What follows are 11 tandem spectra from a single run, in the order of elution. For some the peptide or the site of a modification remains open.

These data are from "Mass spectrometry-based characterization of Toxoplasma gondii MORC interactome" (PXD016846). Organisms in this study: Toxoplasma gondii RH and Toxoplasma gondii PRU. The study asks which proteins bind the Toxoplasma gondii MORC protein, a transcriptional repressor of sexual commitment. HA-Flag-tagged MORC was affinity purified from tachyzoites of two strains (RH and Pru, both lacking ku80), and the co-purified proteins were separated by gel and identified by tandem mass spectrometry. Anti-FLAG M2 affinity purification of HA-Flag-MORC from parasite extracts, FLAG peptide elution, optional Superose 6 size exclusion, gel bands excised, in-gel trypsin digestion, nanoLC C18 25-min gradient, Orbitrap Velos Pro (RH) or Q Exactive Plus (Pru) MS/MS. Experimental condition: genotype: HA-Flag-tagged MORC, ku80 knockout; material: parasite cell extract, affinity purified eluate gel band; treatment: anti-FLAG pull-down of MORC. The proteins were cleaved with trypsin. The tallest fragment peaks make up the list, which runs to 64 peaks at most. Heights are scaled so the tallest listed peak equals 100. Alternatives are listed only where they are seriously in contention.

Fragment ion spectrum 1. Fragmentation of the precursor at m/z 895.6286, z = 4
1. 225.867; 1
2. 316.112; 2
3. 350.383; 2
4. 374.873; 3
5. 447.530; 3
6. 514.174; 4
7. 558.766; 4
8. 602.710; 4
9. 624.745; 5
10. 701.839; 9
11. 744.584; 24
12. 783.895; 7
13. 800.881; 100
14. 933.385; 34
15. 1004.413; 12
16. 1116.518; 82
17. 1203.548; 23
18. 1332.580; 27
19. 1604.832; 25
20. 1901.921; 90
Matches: {"KSDEESEGAAEDAETDDAEPTAGASPSEKADENAR": 0.60}
Neutral mass: 3578.485 Da
Ion assignments:
* 316.112 = internal AED
* 558.766 = y10^2
* 624.745 = b12^2
* 701.839 = y14^2
* 800.881 = y16^2
* 933.385 = b9
* 1004.413 = b10
* 1116.518 = y10
* 1203.548 = y11

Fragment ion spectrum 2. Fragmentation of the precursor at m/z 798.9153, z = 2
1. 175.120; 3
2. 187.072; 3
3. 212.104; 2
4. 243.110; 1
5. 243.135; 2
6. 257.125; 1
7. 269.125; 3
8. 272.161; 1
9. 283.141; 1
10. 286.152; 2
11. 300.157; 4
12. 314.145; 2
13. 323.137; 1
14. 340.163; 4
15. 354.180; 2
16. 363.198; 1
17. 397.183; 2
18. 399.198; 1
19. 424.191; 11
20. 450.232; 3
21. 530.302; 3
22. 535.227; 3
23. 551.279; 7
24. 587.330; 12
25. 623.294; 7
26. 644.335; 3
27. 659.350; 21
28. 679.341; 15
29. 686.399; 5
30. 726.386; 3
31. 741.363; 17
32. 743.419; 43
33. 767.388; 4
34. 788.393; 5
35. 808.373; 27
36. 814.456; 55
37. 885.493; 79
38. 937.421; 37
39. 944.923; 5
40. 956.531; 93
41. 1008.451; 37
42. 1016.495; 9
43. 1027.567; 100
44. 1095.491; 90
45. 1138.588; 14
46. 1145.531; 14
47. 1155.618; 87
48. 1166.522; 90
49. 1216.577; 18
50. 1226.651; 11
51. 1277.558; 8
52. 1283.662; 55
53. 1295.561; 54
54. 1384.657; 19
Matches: {"GAGGAGAQAAAAGVGAQGVR": 0.99}
Bonds covered: 13 of 19
Neutral mass: 1595.816 Da
Ion assignments:
* 175.120 = y1
* 243.110 = b4
* 257.125 = internal GAQ
* 286.152 = a5
* 314.145 = b5
* 424.191 = b7-H2O
* 530.302 = y5
* 587.330 = y6
* 623.294 = b9-H2O
* 686.399 = y7
* 726.386 = y8-NH3
* 743.419 = y8
* 814.456 = y9
* 885.493 = y10
* 956.531 = y11
* 1027.567 = y12
* 1138.588 = y13-NH3
* 1155.618 = y13
* 1226.651 = y14
* 1283.662 = y15
Apparently also in the isolation window: DAIEASAEEQTSTSR (2+), giving b2 187.072, b3 300.157, y3 363.198, y4 450.232, y5 551.279, y6 679.341, y8 937.421, y10 1095.491

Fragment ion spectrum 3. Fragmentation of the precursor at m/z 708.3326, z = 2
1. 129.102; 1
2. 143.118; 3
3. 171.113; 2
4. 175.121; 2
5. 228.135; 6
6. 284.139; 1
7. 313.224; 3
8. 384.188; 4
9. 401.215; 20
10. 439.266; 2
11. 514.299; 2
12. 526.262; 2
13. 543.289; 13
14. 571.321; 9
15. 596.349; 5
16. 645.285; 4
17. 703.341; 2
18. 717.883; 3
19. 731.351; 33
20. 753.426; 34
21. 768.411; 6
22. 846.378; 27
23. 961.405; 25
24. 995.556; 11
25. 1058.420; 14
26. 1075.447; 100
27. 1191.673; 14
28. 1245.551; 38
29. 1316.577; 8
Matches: {"VAGINDDC[Carbamidomethyl]GLPER": 0.99}
Bonds covered: 10 of 12
Neutral mass: 1414.651 Da
Ion assignments:
* 143.118 = a2
* 171.113 = b2
* 175.121 = y1
* 228.135 = b3
* 384.188 = y3-NH3
* 401.215 = y3
* 514.299 = y4
* 571.321 = y5
* 731.351 = y6
* 846.378 = y7
* 961.405 = y8
* 1058.420 = y9-NH3
* 1075.447 = y9
* 1245.551 = y11

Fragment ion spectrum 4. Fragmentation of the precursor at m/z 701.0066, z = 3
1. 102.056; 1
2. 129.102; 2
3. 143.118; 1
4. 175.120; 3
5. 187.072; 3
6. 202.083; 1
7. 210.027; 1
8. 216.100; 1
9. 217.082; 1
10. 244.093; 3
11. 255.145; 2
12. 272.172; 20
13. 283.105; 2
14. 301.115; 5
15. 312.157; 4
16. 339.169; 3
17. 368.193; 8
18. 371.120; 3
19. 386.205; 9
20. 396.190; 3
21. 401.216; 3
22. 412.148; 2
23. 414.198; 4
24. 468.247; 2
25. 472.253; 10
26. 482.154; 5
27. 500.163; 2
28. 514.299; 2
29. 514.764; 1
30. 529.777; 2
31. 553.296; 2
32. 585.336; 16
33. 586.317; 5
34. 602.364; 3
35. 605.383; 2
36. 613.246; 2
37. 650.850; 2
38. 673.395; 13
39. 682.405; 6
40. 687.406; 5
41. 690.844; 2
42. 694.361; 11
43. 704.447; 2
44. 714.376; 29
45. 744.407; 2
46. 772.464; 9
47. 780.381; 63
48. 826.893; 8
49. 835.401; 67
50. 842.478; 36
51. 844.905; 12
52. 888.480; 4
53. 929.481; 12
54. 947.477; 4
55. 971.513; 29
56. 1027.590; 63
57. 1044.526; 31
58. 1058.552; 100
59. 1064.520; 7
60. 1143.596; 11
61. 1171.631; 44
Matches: {"GGEGLQGDSELSEKELAEPR": 0.99}
Bonds covered: 16 of 19
Neutral mass: 2099.998 Da
Ion assignments:
* 102.056 = Imm-E
* 175.120 = y1
* 187.072 = internal GE
* 216.100 = a3
* 217.082 = internal SE
* 244.093 = b3
* 255.145 = y2-NH3
* 272.172 = y2
* 283.105 = b4-H2O
* 301.115 = b4
* 386.205 = a5
* 396.190 = b5-H2O
* 401.216 = y3
* 414.198 = b5
* 472.253 = y4
* 529.777 = y9^2
* 585.336 = y5
* 586.317 = y10^2
* 650.850 = y11^2
* 694.361 = y12^2
* 714.376 = y6
* 780.381 = y14^2
* 835.401 = y15-H2O^2
* 842.478 = y7
* 929.481 = y17^2
* 971.513 = y8
* 1058.552 = y9
* 1171.631 = y10

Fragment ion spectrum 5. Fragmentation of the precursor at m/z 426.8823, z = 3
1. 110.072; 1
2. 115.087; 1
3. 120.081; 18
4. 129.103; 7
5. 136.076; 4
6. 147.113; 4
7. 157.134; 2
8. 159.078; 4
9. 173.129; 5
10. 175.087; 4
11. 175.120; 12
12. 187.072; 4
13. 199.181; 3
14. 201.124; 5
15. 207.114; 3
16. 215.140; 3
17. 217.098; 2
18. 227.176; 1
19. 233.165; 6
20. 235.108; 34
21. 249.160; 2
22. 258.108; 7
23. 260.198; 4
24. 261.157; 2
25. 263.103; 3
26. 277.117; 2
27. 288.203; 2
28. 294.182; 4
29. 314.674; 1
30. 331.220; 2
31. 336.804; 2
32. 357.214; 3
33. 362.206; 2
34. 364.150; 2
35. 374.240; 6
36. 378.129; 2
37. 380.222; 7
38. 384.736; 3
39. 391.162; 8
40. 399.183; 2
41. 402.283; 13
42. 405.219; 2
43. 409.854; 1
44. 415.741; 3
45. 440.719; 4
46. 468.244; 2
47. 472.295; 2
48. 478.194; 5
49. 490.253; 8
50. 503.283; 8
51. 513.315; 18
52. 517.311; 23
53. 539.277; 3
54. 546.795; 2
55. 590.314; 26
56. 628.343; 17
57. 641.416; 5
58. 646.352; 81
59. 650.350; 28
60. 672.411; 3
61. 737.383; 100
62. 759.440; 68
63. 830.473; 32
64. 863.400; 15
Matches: {"DFDAALEDVKR": 0.99}
Bonds covered: 8 of 10
Neutral mass: 1277.625 Da
Ion assignments:
* 120.081 = Imm-F
* 159.078 = internal DA-CO
* 175.120 = y1
* 187.072 = internal DA
* 235.108 = a2
* 258.108 = internal DAA
* 263.103 = b2
* 314.674 = y5-H2O^2
* 378.129 = b3
* 380.222 = y6^2
* 402.283 = y3
* 415.741 = y7^2
* 517.311 = y4
* 628.343 = y5-H2O
* 646.352 = y5
* 759.440 = y6
* 830.473 = y7

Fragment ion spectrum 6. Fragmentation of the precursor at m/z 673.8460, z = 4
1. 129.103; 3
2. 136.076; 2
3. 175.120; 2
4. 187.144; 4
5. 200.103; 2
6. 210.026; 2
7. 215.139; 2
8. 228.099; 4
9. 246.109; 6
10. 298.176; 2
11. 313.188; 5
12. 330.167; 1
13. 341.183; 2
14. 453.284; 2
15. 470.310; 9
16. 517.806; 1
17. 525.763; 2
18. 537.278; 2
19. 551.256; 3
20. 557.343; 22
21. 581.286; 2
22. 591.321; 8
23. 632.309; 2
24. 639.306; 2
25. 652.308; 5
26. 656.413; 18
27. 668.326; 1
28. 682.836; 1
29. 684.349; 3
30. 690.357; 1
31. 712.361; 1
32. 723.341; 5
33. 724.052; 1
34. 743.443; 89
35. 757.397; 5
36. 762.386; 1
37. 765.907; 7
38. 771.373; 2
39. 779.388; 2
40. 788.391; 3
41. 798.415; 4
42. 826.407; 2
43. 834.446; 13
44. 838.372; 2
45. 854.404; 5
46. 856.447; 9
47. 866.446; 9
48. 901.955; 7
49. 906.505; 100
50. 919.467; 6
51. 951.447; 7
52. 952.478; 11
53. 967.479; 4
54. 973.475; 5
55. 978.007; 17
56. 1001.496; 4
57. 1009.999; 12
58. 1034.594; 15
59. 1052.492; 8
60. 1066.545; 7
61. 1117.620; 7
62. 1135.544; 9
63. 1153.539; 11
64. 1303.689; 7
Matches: {"SGTLTTLDTAHNIADM[Oxidation]KYSVSPVVR": 0.99}
Bonds covered: 15 of 24
Neutral mass: 2691.355 Da
Ion assignments:
* 136.076 = Imm-Y
* 175.120 = y1
* 187.144 = internal TL-CO
* 215.139 = internal TL
* 228.099 = b3-H2O
* 246.109 = b3
* 330.167 = internal TLD
* 341.183 = b4-H2O
* 453.284 = y4-NH3
* 470.310 = y4
* 517.806 = y9^2
* 557.343 = y5
* 591.321 = y10^2
* 656.413 = y6
* 684.349 = y12^2
* 690.357 = b14-NH3^2
* 743.443 = y7
* 771.373 = b8-H2O
* 834.446 = y15-CH4SO^2
* 866.446 = y15^2
* 901.955 = y16^2
* 906.505 = y8
* 952.478 = y17^2
* 978.007 = y18-CH4SO^2
* 1001.496 = y18-NH3^2
* 1009.999 = y18^2
* 1034.594 = y9
* 1066.545 = y19^2

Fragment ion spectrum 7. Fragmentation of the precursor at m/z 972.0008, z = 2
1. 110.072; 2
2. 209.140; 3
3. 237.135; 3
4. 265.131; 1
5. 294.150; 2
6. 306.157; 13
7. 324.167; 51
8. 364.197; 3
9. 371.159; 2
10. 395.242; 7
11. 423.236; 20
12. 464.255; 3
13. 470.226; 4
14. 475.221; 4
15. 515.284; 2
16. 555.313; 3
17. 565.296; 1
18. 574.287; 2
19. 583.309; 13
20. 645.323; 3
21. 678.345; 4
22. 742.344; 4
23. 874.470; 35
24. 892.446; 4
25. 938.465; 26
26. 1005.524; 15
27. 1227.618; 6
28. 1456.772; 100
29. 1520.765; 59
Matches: {"SVHVPSGEVLPVYDVAM[Oxidation]K": 0.90}
Bonds covered: 7 of 17
Neutral mass: 1941.987 Da
Ion assignments:
* 110.072 = Imm-H
* 209.140 = internal VH-CO
* 237.135 = internal VH
* 294.150 = y2
* 306.157 = b3-H2O
* 324.167 = b3
* 371.159 = internal PSGE
* 395.242 = a4
* 423.236 = b4
* 464.255 = y4
* 470.226 = internal PSGEV
* 475.221 = internal PVYD
* 515.284 = y5-CH4SO
* 574.287 = internal PVYDV
* 583.309 = internal PSGEVL
* 645.323 = internal PVYDVA
* 678.345 = y6-CH4SO
* 742.344 = y6
* 874.470 = y8-CH4SO
* 892.446 = b9
* 938.465 = y8
* 1005.524 = b10
* 1456.772 = y14-CH4SO
* 1520.765 = y14

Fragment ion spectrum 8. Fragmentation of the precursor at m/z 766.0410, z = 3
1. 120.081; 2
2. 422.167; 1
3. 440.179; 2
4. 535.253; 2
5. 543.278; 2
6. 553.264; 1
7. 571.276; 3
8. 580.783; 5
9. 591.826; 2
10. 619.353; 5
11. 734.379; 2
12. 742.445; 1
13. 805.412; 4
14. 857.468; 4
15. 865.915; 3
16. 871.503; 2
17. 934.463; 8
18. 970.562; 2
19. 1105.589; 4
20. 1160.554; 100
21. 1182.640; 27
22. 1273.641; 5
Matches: {"LGFFTPDGSTLPEEADNTKTR": 0.90}
Bonds covered: 7 of 20
Neutral mass: 2295.101 Da
Ion assignments:
* 120.081 = Imm-F
* 571.276 = internal PDGSTL
* 580.783 = y10^2
* 619.353 = y5
* 734.379 = y6
* 805.412 = y7
* 865.915 = y16^2
* 934.463 = y8
* 1160.554 = y10
* 1273.641 = y11

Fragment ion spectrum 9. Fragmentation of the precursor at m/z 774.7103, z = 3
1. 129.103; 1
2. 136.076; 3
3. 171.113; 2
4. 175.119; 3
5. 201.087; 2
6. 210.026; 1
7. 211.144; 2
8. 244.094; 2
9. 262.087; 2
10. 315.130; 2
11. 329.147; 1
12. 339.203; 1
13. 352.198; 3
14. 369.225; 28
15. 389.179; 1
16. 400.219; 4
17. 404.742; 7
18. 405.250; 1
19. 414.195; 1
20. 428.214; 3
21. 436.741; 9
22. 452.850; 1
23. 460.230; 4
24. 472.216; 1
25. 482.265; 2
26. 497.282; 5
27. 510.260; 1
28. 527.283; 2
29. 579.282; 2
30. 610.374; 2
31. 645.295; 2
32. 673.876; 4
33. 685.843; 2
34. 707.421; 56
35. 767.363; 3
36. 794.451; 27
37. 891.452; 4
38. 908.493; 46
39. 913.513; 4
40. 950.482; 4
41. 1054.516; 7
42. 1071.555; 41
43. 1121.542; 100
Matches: {"VAENLSFTC[Carbamidomethyl]TQYNSPLQPPR": 0.99}
Bonds covered: 10 of 19
Neutral mass: 2321.109 Da
Ion assignments:
* 136.076 = Imm-Y
* 171.113 = b2
* 175.119 = y1
* 201.087 = internal AE
* 211.144 = internal PL
* 244.094 = internal EN
* 262.087 = internal TC[Carbamidomethyl]
* 315.130 = internal AEN
* 339.203 = internal PLQ
* 352.198 = y3-NH3
* 369.225 = y3
* 414.195 = b4
* 428.214 = internal AENL
* 497.282 = y4
* 510.260 = b5-NH3
* 527.283 = b5
* 707.421 = y6
* 794.451 = y7
* 908.493 = y8
* 1071.555 = y9

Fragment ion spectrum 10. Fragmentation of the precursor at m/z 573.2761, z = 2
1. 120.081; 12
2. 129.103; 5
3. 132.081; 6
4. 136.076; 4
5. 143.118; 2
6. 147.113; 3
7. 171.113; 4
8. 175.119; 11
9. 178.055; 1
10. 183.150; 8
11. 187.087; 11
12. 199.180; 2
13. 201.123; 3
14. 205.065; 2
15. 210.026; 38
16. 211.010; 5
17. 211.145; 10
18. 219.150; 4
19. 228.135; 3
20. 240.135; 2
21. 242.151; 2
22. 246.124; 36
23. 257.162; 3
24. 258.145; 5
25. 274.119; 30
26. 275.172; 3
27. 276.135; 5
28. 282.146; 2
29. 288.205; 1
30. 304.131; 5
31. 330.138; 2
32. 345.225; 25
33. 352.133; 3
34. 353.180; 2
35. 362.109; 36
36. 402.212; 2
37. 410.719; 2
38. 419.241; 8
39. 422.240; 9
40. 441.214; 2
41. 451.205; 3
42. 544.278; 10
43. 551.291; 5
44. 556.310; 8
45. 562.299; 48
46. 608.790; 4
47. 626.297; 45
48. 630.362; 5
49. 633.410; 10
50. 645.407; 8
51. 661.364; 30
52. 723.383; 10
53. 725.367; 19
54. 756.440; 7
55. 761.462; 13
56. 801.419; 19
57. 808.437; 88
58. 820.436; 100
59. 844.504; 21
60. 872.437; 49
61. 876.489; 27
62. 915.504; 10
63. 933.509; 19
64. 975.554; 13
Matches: {"SWFVGM[Oxidation]FQK": 0.99}
Bonds covered: 6 of 8
Neutral mass: 1144.538 Da
Ion assignments:
* 120.081 = Imm-F
* 129.103 = y1-H2O
* 147.113 = y1
* 246.124 = a2
* 257.162 = y2-H2O
* 258.145 = y2-NH3
* 274.119 = b2
* 275.172 = y2
* 304.131 = internal VGM[Oxidation]
* 352.133 = internal GM[Oxidation]F
* 422.240 = y3
* 451.205 = internal FVGM[Oxidation]
* 562.299 = y5-CH4SO
* 626.297 = y5
* 661.364 = y6-CH4SO
* 725.367 = y6
* 808.437 = y7-CH4SO
* 872.437 = y7

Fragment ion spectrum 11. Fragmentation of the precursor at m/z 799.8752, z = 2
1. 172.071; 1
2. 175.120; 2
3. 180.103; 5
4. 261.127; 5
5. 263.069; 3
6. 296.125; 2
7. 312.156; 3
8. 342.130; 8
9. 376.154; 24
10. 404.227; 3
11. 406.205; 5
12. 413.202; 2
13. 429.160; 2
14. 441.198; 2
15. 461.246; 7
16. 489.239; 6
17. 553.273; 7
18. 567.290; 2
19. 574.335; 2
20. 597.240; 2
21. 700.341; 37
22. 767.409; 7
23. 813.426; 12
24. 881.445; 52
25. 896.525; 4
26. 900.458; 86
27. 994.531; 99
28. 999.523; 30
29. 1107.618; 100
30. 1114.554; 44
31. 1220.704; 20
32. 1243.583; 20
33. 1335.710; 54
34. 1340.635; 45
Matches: {"GNSPEDVSIFFGSSR": 0.99}
Bonds covered: 9 of 14
Neutral mass: 1597.736 Da
Ion assignments:
* 172.071 = b2
* 175.120 = y1
* 342.130 = internal PED
* 406.205 = y4
* 429.160 = internal SPED
* 441.198 = internal PEDV
* 553.273 = y5
* 700.341 = y6
* 813.426 = y7
* 900.458 = y8
* 999.523 = y9
* 1114.554 = y10
Apparently also in the isolation window: LM[Oxidation]DIIINSLYTQR (2+), giving b2 261.127, b3 376.154, y3 404.227, b4 489.239, y4 567.290, y6 767.409, y7 881.445, y8 994.531, y9 1107.618, y10 1220.704